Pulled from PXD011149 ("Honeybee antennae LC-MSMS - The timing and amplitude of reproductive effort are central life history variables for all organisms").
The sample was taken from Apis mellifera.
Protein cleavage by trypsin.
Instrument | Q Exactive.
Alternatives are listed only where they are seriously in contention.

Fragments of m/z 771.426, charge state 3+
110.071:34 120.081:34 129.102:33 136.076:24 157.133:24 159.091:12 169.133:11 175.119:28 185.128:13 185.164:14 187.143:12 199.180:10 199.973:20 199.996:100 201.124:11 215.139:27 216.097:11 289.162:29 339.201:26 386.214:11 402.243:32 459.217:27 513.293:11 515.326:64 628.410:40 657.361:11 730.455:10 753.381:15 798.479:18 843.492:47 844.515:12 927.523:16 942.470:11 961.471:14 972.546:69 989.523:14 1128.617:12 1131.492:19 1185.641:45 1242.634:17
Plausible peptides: {"ALTQVLSQANTGGVENTLLLNR": "almost certain"}
Mods: none; Source protein: Ragulator complex protein LAMTOR2 homolog (LOC724446, A0A7M7MQK3); Protein's organism: Apis mellifera; Measured neutral mass: 2311.256 Da
Fragment matches: 157.133: a2, 175.119: y1, 185.128: b2, 187.143: int LT-CO, 201.124: int LS, 215.139: int LT, 216.097: int SQ, 289.162: y2, 402.243: y3, 513.293: b5, 515.326: y4, 628.410: y5, 843.492: y7, 972.546: y8, 1128.617: y10, 1185.641: y11